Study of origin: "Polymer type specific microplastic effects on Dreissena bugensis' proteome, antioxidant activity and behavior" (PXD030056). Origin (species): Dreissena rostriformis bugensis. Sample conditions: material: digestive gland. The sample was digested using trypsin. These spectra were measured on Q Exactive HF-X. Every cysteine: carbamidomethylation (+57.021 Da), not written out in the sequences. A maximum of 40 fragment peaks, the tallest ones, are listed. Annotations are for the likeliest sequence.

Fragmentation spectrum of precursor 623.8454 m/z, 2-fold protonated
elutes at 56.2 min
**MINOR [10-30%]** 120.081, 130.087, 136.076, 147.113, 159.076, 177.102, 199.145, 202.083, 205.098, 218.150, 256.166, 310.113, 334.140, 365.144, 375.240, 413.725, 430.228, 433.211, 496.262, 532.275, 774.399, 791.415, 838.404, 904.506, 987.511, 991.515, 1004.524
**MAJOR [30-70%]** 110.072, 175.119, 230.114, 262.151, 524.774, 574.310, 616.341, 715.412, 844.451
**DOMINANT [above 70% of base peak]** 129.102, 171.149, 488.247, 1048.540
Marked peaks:
- 120.081: imm(F)
- 171.149: a2
- 175.119: y1
- 177.102: internal GF-CO
- 199.145: b2
- 205.098: internal GF
- 256.166: b3
- 262.151: y2
- 334.140: internal GFE
- 413.725: y7-H2O^2
- 433.211: internal VGFE
- 488.247: y4
- 496.262: y8^2
- 524.774: y9^2
- 532.275: b5
- 574.310: y10^2
- 616.341: y5
- 715.412: y6
- 844.451: y7
- 991.515: y8
- 1048.540: y9
Shortlist:
* VVGFEVKPESR (prob. 99%)
Modified residues: none
Calculated mass: 1245.6717 Da
Explained intensity: 66%
Bonds covered: 9 of 10
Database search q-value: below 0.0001
Observed mass: 1245.676 Da
Order not shown by the fragments: P8-E9